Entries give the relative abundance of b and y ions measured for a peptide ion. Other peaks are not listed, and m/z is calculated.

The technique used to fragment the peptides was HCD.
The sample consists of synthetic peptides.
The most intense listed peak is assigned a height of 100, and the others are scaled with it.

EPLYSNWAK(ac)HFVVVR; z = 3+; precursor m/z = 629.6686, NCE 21
373.256: 2 = y3,
378.729: 3 = y6^2,
463.782: 4 = y7^2,
472.324: 1 = y4,
499.301: 11 = y8^2,
592.340: 11 = y9^2,
619.393: 2 = y5,
649.362: 24 = y10^2,
692.878: 100 = y11^2,
756.452: 1 = y6,
774.410: 35 = y12^2,
830.952: 18 = y13^2

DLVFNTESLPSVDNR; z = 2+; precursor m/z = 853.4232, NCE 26
175.119: 3 = y1,
229.118: 35 = b2,
289.162: 11 = y2,
328.187: 30 = b3,
404.189: 9 = y3,
475.255: 4 = b4,
589.298: 2 = b5,
590.289: 2 = y5,
687.342: 100 = y6,
689.833: 3 = y12^2,
690.346: 5 = b6,
739.368: 3 = y13^2,
800.426: 14 = y7,
819.388: 3 = b7,
887.458: 30 = y8,
1016.501: 21 = y9,
1019.504: 2 = b9,
1117.548: 22 = y10,
1231.591: 26 = y11,
1378.660: 21 = y12,
1477.728: 2 = y13

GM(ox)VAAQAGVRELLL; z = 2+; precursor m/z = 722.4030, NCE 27
132.102: 4 = y1,
205.064: 100 = b2,
245.186: 41 = y2,
304.133: 80 = b3,
358.270: 2 = y3,
375.170: 48 = b4,
446.207: 38 = b5,
479.250: 7 = b10^2,
487.313: 1 = y4,
499.803: 1 = y9^2,
543.772: 60 = b11^2,
574.265: 15 = b6,
600.314: 42 = b12^2,
620.375: 4 = y12^2,
643.414: 36 = y5,
645.302: 19 = b7,
656.856: 23 = b13^2,
702.324: 5 = b8,
742.482: 10 = y6,
799.504: 70 = y7,
801.392: 9 = b9,
870.541: 71 = y8,
957.493: 7 = b10,
998.599: 61 = y9,
1069.636: 81 = y10,
1086.536: 14 = b11,
1140.674: 65 = y11,
1199.620: 37 = b12,
1239.742: 26 = y12,
1312.704: 4 = b13

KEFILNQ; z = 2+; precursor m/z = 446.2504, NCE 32
147.076: 73 = y1,
258.145: 33 = b2,
261.119: 34 = y2,
374.203: 6 = y3,
405.213: 23 = b3,
518.297: 100 = b4,
631.381: 33 = b5,
745.424: 9 = b6

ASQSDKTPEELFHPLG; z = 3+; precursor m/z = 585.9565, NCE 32
159.076: 28 = b2,
189.123: 5 = y2,
286.176: 100 = y3,
342.197: 3 = y6^2,
374.167: 5 = b4,
423.235: 16 = y4,
519.766: 23 = y9^2,
570.303: 26 = y5,
634.338: 10 = y11^2,
683.388: 19 = y6,
691.851: 6 = y12^2,
718.337: 19 = b7,
735.367: 23 = y13^2,
799.396: 10 = y14^2,
812.430: 20 = y7,
941.473: 9 = y8,
944.432: 6 = b9,
1038.526: 49 = y9,
1073.475: 6 = b10,
1139.573: 11 = y10

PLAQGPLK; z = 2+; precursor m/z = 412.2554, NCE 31
147.113: 20 = y1,
211.144: 27 = b2,
260.197: 4 = y2,
282.181: 7 = b3,
357.250: 14 = y3,
410.240: 3 = b4,
414.271: 36 = y4,
467.261: 14 = b5,
542.330: 9 = y5,
564.314: 2 = b6,
613.367: 100 = y6,
677.398: 1 = b7,
726.451: 68 = y7

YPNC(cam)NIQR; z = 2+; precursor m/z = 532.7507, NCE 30
175.119: 6 = y1,
261.123: 5 = b2,
303.178: 5 = y2,
375.166: 1 = b3,
402.693: 4 = y6^2,
416.262: 3 = y3,
451.219: 100 = y7^2,
530.305: 7 = y4,
690.335: 15 = y5,
804.378: 36 = y6,
901.431: 15 = y7

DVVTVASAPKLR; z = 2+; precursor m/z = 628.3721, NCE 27
215.103: 25 = b2,
415.219: 25 = b4,
421.266: 25 = y8^2,
521.324: 100 = y10^2,
570.859: 8 = y11^2,
841.525: 100 = y8,
1041.641: 17 = y10

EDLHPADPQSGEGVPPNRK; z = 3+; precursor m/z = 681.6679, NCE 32
147.113: 4 = y1,
306.185: 33 = y5^2,
495.220: 11 = b4,
514.310: 14 = y4,
545.744: 5 = b10^2,
574.254: 4 = b11^2,
611.362: 100 = y5,
633.333: 12 = y12^2,
663.310: 8 = b6,
667.286: 5 = b13^2,
767.452: 13 = y7,
774.892: 9 = y15^2,
778.337: 24 = b7,
896.495: 5 = y8,
953.516: 7 = y9,
1003.448: 7 = b9,
1040.548: 11 = y10,
1276.544: 4 = b12,
1333.566: 11 = b13,
1432.634: 6 = b14